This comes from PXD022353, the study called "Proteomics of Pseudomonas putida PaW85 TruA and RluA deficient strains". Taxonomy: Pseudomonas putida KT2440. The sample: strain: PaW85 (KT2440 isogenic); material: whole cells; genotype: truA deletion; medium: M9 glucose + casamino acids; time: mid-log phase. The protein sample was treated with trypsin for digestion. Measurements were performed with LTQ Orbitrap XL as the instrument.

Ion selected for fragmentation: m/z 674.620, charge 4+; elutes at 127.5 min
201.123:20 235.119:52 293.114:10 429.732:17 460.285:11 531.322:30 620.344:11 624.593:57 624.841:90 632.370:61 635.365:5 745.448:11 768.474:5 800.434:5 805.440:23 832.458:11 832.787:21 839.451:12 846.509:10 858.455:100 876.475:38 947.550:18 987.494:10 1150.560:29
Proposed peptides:
1. SLPHVNVGTIGHVDHGKTTLTAALTR: 90%
PTMs: none
Formula: C117H195N37O36
Neutral mass: 2694.451 Da
Order taken from the database: S1-L2, P3-I10, G11-D14, H15-K17, A23-R26
Peaks accounted for: y4 at 460.285, y5 at 531.322, y6 at 632.370, y7 at 745.448, y8 at 846.509, y9 at 947.550, y12^2 at 635.365, y16^2 at 839.451, y24^3 at 832.458, y24^4 at 624.593, b2 at 201.123, y24^4 13C at 624.841, y24^3 13C at 832.787